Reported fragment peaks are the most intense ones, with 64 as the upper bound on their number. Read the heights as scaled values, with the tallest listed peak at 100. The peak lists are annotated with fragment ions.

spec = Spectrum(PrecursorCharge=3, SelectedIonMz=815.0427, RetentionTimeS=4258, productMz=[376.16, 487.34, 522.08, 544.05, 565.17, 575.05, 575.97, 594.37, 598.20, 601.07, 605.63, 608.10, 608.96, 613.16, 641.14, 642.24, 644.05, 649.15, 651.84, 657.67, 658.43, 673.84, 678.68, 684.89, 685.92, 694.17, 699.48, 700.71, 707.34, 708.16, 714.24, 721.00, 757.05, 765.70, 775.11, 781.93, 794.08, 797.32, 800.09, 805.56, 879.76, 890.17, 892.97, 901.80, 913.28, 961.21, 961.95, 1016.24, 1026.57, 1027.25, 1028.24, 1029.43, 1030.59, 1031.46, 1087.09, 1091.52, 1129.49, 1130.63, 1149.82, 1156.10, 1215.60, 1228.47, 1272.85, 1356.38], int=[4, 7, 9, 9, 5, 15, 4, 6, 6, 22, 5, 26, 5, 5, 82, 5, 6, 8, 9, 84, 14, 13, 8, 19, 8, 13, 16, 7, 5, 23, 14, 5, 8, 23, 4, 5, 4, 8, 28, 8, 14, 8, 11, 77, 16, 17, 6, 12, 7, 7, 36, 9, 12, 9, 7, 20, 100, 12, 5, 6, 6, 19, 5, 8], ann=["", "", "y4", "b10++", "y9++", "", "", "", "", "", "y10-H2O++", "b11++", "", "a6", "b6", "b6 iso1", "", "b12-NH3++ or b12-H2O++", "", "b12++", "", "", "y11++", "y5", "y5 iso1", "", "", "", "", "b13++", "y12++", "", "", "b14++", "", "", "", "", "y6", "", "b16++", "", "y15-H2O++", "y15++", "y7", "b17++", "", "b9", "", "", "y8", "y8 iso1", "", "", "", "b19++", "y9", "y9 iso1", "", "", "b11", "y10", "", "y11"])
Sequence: NREAGIPYDAQVTDIDYMEDK (confidence 99%)
Calculated monoisotopic mass: 2442.1009 Da
Error: +2.2 ppm
Protein match: Sucrase-isomaltase, intestinal (Sis, F8VQM5)
Position in protein: 365-385
Measured neutral mass: 2442.106 Da
Residues the ladder does not order: N1-I6, P7-D9, M18-E19, D20-K21

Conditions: Peptides were generated by digestion with trypsin. Setup: Orbitrap Fusion Lumos, CID. Low-resolution MS/MS; allow 0.5 m/z on fragment masses.